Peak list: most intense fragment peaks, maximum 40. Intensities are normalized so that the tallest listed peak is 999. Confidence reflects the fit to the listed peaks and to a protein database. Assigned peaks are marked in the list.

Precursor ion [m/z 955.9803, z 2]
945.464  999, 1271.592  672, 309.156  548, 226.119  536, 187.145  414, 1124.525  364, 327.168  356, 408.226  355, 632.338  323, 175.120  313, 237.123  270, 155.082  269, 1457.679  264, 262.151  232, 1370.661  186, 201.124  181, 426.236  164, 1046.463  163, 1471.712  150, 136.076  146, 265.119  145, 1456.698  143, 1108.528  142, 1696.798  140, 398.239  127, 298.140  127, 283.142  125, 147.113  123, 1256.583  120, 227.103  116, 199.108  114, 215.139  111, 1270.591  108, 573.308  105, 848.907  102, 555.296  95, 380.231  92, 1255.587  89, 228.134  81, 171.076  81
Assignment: unidentified
Precursor neutral mass: 1909.946 Da

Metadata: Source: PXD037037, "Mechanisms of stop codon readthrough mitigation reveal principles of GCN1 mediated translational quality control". Species listed for the study: Caenorhabditis elegans and Homo sapiens. Protein digestion was performed with trypsin. The spectra come from Q Exactive HF, and fragmentation was by HCD.